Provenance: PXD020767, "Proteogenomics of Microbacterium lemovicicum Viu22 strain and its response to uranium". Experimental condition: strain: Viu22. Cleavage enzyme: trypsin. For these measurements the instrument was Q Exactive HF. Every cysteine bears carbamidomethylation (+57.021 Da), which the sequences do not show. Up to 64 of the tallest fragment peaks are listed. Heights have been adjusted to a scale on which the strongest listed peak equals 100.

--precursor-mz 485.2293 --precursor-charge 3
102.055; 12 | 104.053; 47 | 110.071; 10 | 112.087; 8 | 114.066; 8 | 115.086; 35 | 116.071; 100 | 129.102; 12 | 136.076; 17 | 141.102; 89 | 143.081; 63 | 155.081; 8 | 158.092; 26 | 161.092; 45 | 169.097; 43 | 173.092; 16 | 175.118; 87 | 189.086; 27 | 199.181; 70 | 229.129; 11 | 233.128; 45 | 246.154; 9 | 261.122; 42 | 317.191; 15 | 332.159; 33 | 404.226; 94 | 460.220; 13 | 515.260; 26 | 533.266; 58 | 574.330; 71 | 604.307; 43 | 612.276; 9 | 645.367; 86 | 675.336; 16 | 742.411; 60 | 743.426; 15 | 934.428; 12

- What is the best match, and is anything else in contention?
  STPYAAGMAAESAAR (0.99)

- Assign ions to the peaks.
  102.055 -> imm. E, 104.053 -> imm. M, 112.087 -> imm. R-NH3, 136.076 -> imm. Y, 158.092 -> y1-NH3, 161.092 -> a2, 175.118 -> y1, 189.086 -> b2, 229.129 -> y2-NH3, 246.154 -> y2, 317.191 -> y3, 332.159 -> internal PYA, 404.226 -> y4, 460.220 -> internal PYAAG, 515.260 -> y5-H2O, 533.266 -> y5, 604.307 -> y6, 675.336 -> y7, 934.428 -> y10

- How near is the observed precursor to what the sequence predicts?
  Theoretical m/z = 485.2295, thus error = -0.5 ppm.

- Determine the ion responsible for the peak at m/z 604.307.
  The peak at m/z 604.307 is assigned to y6, which represents the last 6 residues (AESAAR), charge 1+.

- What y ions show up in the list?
  y1, y2, y3, y4, y5, y6, y7 and y10.